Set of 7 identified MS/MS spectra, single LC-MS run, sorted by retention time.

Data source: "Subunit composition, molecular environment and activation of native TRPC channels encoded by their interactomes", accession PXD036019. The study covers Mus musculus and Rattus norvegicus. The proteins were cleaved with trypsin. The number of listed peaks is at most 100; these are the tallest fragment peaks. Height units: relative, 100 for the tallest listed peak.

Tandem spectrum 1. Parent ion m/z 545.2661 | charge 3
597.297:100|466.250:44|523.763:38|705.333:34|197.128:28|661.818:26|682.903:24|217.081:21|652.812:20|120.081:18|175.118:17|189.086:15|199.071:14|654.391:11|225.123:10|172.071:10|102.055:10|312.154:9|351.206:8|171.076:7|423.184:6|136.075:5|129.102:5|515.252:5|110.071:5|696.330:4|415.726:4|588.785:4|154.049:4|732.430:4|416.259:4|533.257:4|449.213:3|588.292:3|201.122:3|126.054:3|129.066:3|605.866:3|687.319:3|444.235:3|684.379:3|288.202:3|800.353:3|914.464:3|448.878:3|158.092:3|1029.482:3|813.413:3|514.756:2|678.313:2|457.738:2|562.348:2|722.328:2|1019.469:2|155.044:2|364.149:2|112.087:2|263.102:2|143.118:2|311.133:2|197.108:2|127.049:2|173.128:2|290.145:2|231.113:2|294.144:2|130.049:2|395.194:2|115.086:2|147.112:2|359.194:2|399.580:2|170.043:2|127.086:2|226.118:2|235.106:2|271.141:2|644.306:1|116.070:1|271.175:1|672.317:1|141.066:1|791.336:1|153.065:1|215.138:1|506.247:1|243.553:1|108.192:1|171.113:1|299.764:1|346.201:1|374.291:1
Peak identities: immonium E at 102.055, immonium R-17 at 112.087, immonium F at 120.081, y1-17 at 158.092, internal-LS-28 at 173.128, y1 at 175.118, internal-SE-28 at 189.086, a2 at 197.128, internal-SE-18 at 199.071, internal-LS at 201.122, internal-SE at 217.081, b2 at 225.123, internal-FD-28 at 235.106, internal-FD at 263.102, y2-17 at 271.175, y2 at 288.202, b3-18 at 294.144, b3 at 312.154, y5^2 at 351.206, internal-SEF at 364.149, y6^2 at 415.726, y3 at 416.259, b4-18 at 423.184, y7-17^2 at 457.738, y7^2 at 466.250, y8-18^2 at 514.756, y8-17^2 at 515.252, y8^2 at 523.763, y9-18^2 at 588.292, y9-17^2 at 588.785, y9^2 at 597.297, y10-18^2 at 652.812, y10^2 at 661.818, y5-17 at 684.379, y11-18^2 at 696.330, y11^2 at 705.333, y6-17 at 813.413, y7-17 at 914.464
Plausible peptides:
#1 [Gln->pyro-Glu]-QLSEFDTEREQLR | 0.99
Intensity explained: 75%
Residues whose order the peaks leave open: Q1-L2, R9-E10

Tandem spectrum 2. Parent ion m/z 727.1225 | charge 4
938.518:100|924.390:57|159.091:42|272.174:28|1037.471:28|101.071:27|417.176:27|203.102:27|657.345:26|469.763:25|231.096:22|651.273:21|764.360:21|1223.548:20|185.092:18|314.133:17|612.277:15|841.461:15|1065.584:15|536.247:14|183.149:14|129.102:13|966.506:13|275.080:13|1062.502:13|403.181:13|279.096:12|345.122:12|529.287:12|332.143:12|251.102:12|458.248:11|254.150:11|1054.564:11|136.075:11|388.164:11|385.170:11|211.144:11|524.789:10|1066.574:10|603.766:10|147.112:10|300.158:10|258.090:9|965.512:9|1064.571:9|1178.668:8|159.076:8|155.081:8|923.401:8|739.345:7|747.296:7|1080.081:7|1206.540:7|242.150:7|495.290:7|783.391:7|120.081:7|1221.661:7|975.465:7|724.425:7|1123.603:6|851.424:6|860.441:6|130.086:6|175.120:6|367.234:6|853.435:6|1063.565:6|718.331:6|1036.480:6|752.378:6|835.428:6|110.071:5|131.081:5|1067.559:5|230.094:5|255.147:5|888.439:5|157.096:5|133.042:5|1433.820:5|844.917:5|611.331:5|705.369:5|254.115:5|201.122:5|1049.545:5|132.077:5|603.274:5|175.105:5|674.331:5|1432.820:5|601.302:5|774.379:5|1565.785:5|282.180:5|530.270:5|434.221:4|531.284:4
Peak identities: immonium Q at 101.071, immonium C(cam) at 133.042, immonium W at 159.091, a2 at 175.105, y1 at 175.120, b2-18 at 185.092, b2 at 203.102, internal-PGV at 254.150, y2-17 at 255.147, y2 at 272.174, internal-PLA at 282.180, b3-18 at 314.133, b3 at 332.143, internal-PC[Carbamidomethyl]S at 345.122, internal-PGVI at 367.234, b4-18 at 385.170, b4 at 403.181, y3 at 458.248, y8^2 at 469.763, internal-PGVIQ at 495.290, y4 at 529.287, y5 at 657.345, b7 at 747.296, y7 at 841.461, y8 at 938.518, b19-18^2 at 975.465, y9-17 at 1049.545, y9 at 1066.574, y20^2 at 1080.081, y21^2 at 1123.603
Plausible peptides:
#1 TTEAPC[Carbamidomethyl]SPGSQQTKPGVIQPLAQAWPR | 0.99
Intensity explained: 42%
Residues whose order the peaks leave open: P5-C6, P8-I18, L21-A22

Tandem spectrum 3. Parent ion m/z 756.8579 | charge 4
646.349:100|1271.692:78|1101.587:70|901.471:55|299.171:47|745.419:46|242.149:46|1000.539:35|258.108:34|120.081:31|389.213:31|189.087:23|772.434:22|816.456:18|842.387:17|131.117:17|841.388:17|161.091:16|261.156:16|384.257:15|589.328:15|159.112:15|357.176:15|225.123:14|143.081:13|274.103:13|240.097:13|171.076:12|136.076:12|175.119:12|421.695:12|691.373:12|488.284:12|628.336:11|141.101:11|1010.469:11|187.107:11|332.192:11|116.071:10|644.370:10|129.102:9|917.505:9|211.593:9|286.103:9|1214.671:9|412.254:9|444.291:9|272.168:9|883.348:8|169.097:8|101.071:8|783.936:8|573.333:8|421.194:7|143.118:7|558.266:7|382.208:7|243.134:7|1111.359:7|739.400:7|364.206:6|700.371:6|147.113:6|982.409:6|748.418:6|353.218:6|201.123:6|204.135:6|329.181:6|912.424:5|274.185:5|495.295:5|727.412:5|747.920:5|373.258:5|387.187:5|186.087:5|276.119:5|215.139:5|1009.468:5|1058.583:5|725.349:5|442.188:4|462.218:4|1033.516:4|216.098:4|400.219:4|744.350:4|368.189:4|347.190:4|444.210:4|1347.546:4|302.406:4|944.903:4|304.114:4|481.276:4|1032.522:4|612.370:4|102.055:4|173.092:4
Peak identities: immonium Q at 101.071, immonium E at 102.055, y1-18 at 129.102, immonium Y at 136.076, y1 at 147.113, a2 at 161.091, b2-18 at 171.076, internal-GAG at 186.087, y2-17 at 187.107, b2 at 189.087, y2 at 204.135, b3-18 at 258.108, y3 at 261.156, internal-SGE at 274.103, b3 at 276.119, internal-SDT-18 at 286.103, internal-SDT at 304.114, internal-TAVG at 329.181, y4 at 332.192, b4-18 at 357.176, y9-18^2 at 364.206, internal-SGEI at 387.187, y5 at 389.213, y10-17^2 at 400.219, b5-18 at 444.210, b5 at 462.218, y6 at 488.284, y7 at 589.328, y8-18 at 628.336, y8 at 646.349, y9-18 at 727.412, y9 at 745.419, y10 at 816.456, y11 at 917.505, b18-17^2 at 944.903, y12 at 1032.522, y12 iso1 at 1033.516
Plausible peptides:
#1 STSVSGEIYTLEHNDGSQSDTAVGTVGAGGK | 0.99
Intensity explained: 38%
Residues whose order the peaks leave open: S1-T2, V4-S5, G6-S19

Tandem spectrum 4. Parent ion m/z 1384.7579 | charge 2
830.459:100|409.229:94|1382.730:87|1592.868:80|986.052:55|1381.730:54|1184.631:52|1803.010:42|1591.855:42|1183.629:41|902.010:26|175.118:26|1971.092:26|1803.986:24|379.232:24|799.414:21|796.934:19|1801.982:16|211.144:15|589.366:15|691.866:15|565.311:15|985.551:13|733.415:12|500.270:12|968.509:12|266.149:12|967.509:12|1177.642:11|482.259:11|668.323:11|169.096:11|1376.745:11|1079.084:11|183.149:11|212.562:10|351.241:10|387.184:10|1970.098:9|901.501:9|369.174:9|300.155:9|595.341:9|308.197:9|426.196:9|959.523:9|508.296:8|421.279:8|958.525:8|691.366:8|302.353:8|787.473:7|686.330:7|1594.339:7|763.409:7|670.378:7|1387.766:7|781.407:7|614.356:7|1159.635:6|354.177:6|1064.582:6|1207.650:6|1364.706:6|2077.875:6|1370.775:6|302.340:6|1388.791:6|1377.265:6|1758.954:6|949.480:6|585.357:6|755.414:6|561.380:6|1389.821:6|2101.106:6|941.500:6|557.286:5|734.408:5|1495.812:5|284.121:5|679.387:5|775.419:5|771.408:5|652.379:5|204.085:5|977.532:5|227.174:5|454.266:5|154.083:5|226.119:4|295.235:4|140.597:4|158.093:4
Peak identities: y1-17 at 158.093, internal-PA at 169.096, y1 at 175.118, internal-PL-28 at 183.149, internal-PL at 211.144, internal-PQ at 226.119, b2 at 227.174, internal-PAP at 266.149, internal-GEP at 284.121, internal-LEG at 300.155, internal-PLP at 308.197, internal-PQQ at 354.177, internal-PAPL at 379.232, internal-LEGS at 387.184, y3 at 409.229, internal-PLPL at 421.279, b5-18 at 482.259, b5 at 500.270, y4 at 508.296, y5 at 565.311, internal-PAPLPL at 589.366, b6-18 at 595.341, b7 at 670.378, y13^2 at 691.366, y7 at 733.415, y7 iso1 at 734.408, b8-18 at 781.407, b8 at 799.414, y8 at 830.459, y17^2 at 901.501, y9-17 at 941.500, b10-18 at 949.480, y9 at 958.525, y9 iso1 at 959.523, b10 at 967.509, b10 iso1 at 968.509, y19^2 at 985.551, b12-18 at 1159.635, b12 at 1177.642, y11 at 1183.629, y11 iso1 at 1184.631, y13-17 at 1364.706, y13 at 1381.730, y13 iso1 at 1382.730, b14 at 1387.766, b14 iso1 at 1388.791, y15 at 1591.855, y15 iso1 at 1592.868, y17 at 1801.982, y19 at 1970.098
Plausible peptides:
#1 LLEGSLGEPAPLPLPTPQQPPAGVPHR | 0.99
Intensity explained: 68%
Residues whose order the peaks leave open: E3-S5, L6-G7, P9-A10, P11-L12, P13-L14, P15-T16, P17-Q18, P21-A22, P25-H26

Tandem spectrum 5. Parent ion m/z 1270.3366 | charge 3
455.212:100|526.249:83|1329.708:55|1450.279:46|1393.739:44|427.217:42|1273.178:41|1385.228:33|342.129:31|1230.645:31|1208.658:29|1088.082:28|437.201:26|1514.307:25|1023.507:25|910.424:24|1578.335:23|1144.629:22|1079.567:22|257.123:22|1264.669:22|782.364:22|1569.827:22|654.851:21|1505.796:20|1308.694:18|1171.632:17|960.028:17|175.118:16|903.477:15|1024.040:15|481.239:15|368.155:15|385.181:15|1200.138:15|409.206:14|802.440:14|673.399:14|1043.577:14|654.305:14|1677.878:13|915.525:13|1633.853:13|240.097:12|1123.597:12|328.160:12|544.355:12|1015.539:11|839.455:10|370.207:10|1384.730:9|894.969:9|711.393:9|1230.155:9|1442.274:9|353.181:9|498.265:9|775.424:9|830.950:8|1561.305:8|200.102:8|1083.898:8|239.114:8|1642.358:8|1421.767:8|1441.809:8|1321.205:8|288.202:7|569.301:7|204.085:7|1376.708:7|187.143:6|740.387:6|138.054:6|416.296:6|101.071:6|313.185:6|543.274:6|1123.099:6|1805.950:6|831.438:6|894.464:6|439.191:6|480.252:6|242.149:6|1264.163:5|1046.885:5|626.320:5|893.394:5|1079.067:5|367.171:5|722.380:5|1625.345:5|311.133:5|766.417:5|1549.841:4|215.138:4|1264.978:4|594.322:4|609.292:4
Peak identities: immonium Q at 101.071, y1 at 175.118, internal-TL-28 at 187.143, internal-AQ at 200.102, internal-TL at 215.138, internal-QL at 242.149, internal-QQ at 257.123, y2 at 288.202, internal-LAQ at 313.185, internal-AQQ at 328.160, b3 at 342.129, internal-QQL at 370.207, internal-QQQ at 385.181, y3 at 416.296, a4 at 427.217, b4-18 at 437.201, b4 at 455.212, internal-QQQL at 498.265, b5 at 526.249, y4 at 544.355, a6 at 626.320, b6 at 654.305, y10^2 at 654.851, y5 at 673.399, y11^2 at 711.393, y12-18^2 at 766.417, y12^2 at 775.424, b7 at 782.364, y6 at 802.440, y13-17^2 at 830.950, y13-17^2 iso1 at 831.438, y13^2 at 839.455, b8-17 at 893.394, y14-18^2 at 894.464, y14-17^2 at 894.969, y14^2 at 903.477, b8 at 910.424, y7 at 915.525, y15^2 at 960.028, y16-17^2 at 1015.539, b9 at 1023.507, y16^2 at 1024.040, y8 at 1043.577, y17-18^2 at 1079.067, y17-17^2 at 1079.567, y17^2 at 1088.082, y18^2 at 1144.629, y9 at 1171.632, y19-17^2 at 1200.138, y19^2 at 1208.658, y20-18^2 at 1264.163, b11 at 1264.669, y20^2 at 1273.178, y10 at 1308.694, y21-17^2 at 1321.205, y21^2 at 1329.708, y22-18^2 at 1384.730, y22-17^2 at 1385.228, y11 at 1421.767, y23^2 at 1450.279, y24-17^2 at 1505.796, y24^2 at 1514.307, y12 at 1549.841, y25-17^2 at 1569.827, y25^2 at 1578.335, y26-17^2 at 1633.853, y26^2 at 1642.358, y13 at 1677.878, y14 at 1805.950
Plausible peptides:
#1 [Gln->pyro-Glu]-QETLAQQQLQLEQIQQLQQQLHQQLEEQKLR | 0.99
Intensity explained: 81%
Residues whose order the peaks leave open: Q1-T3

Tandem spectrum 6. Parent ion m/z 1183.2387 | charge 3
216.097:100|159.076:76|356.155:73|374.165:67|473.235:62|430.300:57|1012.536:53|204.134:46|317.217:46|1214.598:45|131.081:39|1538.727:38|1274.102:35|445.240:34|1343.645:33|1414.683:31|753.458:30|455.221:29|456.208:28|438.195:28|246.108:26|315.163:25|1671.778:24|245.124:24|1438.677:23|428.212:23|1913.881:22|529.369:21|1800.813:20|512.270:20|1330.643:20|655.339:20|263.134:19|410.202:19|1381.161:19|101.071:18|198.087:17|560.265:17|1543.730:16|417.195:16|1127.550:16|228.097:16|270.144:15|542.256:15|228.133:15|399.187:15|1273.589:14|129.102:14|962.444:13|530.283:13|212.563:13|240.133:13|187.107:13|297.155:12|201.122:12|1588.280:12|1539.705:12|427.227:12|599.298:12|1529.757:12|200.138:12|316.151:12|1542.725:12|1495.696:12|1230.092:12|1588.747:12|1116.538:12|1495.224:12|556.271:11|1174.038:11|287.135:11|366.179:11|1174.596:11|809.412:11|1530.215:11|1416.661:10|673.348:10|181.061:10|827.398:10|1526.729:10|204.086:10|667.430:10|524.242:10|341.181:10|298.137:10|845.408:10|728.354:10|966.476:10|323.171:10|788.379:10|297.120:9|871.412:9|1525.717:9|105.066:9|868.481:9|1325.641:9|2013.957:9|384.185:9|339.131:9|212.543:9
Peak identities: immonium Q at 101.071, y1-18 at 129.102, a2 at 131.081, b2 at 159.076, y2-17 at 187.107, internal-SQ-18 at 198.087, internal-QV-28 at 200.138, internal-SL at 201.122, y2 at 204.134, internal-SQ at 216.097, b3-18 at 228.097, internal-QV at 228.133, b3 at 246.108, internal-ASQ at 287.135, internal-SQV-18 at 297.155, internal-SLD-18 at 298.137, internal-SQV at 315.163, internal-SLD at 316.151, y3 at 317.217, b4-18 at 356.155, b4 at 374.165, internal-SLDT at 417.195, y4 at 430.300, a5 at 445.240, b5-18 at 455.221, b5-17 at 456.208, b5 at 473.235, y5 at 529.369, b6-18 at 542.256, b6 at 560.265, y12-17^2 at 599.298, b7-18 at 655.339, b7 at 673.348, y7 at 753.458, b8 at 788.379, y16-18^2 at 827.398, y8 at 868.481, b9-18 at 871.412, y10 at 1012.536, y11 at 1127.550, y12 at 1214.598, y23^2 at 1230.092, y24^2 at 1273.589, y24^2 iso1 at 1274.102, y13-18 at 1325.641, y13 at 1343.645, y14 at 1414.683, y15-17 at 1525.717, y15-17 iso1 at 1526.729, y15 at 1542.725, y15 iso1 at 1543.730, y16 at 1671.778, y17 at 1800.813, y18 at 1913.881
Plausible peptides:
#1 SASQVSLDTLSLDSMVLEEQAESDGSDSHVLLGK | 0.99
Intensity explained: 69%
Residues whose order the peaks leave open: S1-A2, T9-L10, L12-V16, G25-S26, S28-H29, G33-K34

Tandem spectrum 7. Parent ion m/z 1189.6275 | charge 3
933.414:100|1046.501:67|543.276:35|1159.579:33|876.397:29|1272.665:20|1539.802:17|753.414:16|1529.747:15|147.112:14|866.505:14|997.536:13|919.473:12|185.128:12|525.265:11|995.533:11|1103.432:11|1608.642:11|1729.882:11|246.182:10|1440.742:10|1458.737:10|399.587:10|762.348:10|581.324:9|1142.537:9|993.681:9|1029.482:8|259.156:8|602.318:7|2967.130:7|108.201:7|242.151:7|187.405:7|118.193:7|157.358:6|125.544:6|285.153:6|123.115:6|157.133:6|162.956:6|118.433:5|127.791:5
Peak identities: y1 at 147.112, a2 at 157.133, b2 at 185.128, internal-QL at 242.151, y2 at 246.182, internal-VGQ at 285.153, b6-18 at 525.265, b6 at 543.276, internal-PLLEQ at 581.324, y5 at 602.318, b8 at 753.414, y6 at 762.348, b9 at 866.505, y7 at 876.397, y8 at 933.414, b10 at 995.533, y9-17 at 1029.482, y9 at 1046.501, y10-17 at 1142.537, y10 at 1159.579, y11 at 1272.665, b14 at 1440.742, y13 at 1458.737, y14 at 1529.747, b15 at 1539.802, y16 at 1729.882
Plausible peptides:
#1 LAETGAPLLEQGM[Oxidation]IVGQLSLADALIIGNC[Carbamidomethyl]NNQVK | 0.99
Intensity explained: 79%
Residues whose order the peaks leave open: L1-A2, E3-A6, P7-L8, Q11-I14, G16-L18, S19-L20, D22-A23, N30-Q32